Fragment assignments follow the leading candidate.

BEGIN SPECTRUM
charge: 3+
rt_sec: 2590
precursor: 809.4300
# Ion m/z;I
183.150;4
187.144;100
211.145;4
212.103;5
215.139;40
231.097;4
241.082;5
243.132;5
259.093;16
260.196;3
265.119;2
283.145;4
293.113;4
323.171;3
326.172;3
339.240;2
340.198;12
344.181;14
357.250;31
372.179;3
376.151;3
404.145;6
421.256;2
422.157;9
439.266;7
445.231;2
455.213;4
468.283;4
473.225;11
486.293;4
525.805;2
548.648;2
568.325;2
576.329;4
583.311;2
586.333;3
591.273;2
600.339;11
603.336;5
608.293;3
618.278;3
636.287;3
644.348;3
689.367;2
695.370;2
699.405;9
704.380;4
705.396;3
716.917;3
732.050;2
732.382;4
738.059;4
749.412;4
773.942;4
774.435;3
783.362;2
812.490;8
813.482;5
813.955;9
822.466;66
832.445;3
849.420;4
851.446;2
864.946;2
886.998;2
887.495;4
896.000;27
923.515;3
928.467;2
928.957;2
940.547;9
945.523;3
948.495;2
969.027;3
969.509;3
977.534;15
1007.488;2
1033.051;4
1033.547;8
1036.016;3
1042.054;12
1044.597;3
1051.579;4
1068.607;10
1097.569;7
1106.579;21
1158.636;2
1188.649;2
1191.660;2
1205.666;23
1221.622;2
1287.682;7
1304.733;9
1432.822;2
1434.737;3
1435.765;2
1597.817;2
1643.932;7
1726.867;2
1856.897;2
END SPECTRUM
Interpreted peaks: y2 +LK = 260.20; y3 +P = 357.25; y4 +E = 486.29; y5 +N = 600.34; y6 +V = 699.41; y7 +L = 812.49; y8 +Q = 940.55; y9 +Q = 1068.61; y10 +H = 1205.67; y10²⁺ = 603.34; y11 +V = 1304.73; y12 +K = 1432.82; y12²⁺ = 716.92; y13²⁺ +N = 773.94; y14 +P = 1643.93; y14²⁺ = 822.47; y15²⁺ +F = 896.00; y16²⁺ +Y = 977.53; y17²⁺ +E = 1042.05; y18²⁺ +E = 1106.58; b2 +TL = 215.14; b3 +E = 344.18; b4 +E = 473.23; b5 +Y = 636.29; b6 +F = 783.36; b10 = 1221.62; y3-H2O = 339.24; y4-H2O = 468.28; y5-NH3 = 583.31; y8-NH3 = 923.52; y9-NH3 = 1051.58; y9-H2O²⁺ = 525.81; y10-NH3 = 1188.65; y14-NH3²⁺ = 813.96; y15-H2O²⁺ = 887.00; y15-NH3²⁺ = 887.50; y16-NH3²⁺ = 969.03; y17-H2O²⁺ = 1033.05; y17-NH3²⁺ = 1033.55; y18-H2O²⁺ = 1097.57; b3-H2O = 326.17; b4-H2O = 455.21; b5-H2O = 618.28; a2 = 187.14; a4 = 445.23; a5 = 608.29; PL-CO internal = 183.15; PL internal = 211.15; PN internal = 212.10; EE-CO internal = 231.10; EE-H2O internal = 241.08; LE internal = 243.13; EE internal = 259.09; EY-CO internal = 265.12; EY internal = 293.11; PNK internal = 340.20; LEE internal = 372.18; EEY-H2O internal = 404.15; EEY internal = 422.16; PNKV internal = 439.27; PNKVH internal = 576.33; PNKVHQ internal = 704.38
Candidate: TLEEYFPNKVHQQLVNEPLK (prob. 0.99)
Modified residues: none | Calculated mass: 2425.2642 Da | Precursor error: +1.7 ppm | Share of listed intensity explained: 85% | Backbone bonds with an ion: 17 of 19 | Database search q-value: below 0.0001 | Organism: Frankia alni | Precursor neutral mass: 2425.268 Da | Residues the ladder does not order: T1-L2, L19-K20

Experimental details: Organism(s): Frankia alni ACN14a. Proteomic profiling of the nitrogen-fixing actinobacterium Frankia alni ACN14a to define proteins involved in its molecular dialogue with its actinorhizal plant host. Recorded for this sample: strain: ACN14a. Digest: trypsin. Instrument | Q Exactive.